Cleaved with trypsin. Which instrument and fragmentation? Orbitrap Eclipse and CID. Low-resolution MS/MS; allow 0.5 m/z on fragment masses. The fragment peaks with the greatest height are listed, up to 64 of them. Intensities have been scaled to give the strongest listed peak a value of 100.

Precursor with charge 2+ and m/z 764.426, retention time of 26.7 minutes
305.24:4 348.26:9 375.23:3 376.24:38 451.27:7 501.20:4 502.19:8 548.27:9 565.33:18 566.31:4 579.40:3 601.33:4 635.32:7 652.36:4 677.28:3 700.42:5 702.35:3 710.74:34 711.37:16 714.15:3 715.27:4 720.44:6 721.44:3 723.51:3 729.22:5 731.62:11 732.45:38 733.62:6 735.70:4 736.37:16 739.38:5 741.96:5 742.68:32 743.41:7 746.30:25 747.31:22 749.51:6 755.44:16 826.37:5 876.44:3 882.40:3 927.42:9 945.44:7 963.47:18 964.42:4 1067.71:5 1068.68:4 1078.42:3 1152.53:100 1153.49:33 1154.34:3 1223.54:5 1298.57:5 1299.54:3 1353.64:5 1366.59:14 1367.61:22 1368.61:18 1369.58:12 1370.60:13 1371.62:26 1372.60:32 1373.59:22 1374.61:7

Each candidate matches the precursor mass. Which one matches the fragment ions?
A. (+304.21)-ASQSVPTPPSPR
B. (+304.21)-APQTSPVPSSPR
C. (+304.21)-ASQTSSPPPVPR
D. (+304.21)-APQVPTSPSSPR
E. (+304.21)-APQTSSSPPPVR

Answer: E

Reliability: 0.99
Ions assigned: {"348.26": "a1", "376.24": "b1", "451.27": "y4-NH3", "548.27": "y5-NH3", "565.33": "y5", "566.31": "y5 M+1", "601.33": "b3", "635.32": "y6-NH3", "652.36": "y6", "702.35": "b4", "739.38": "y7", "755.44": "prec-H2O++", "826.37": "y8", "876.44": "b6", "927.42": "y9", "945.44": "b7-H2O", "963.47": "b7", "964.42": "b7 M+1", "1152.53": "y11", "1153.49": "y11 M+1", "1353.64": "b11"}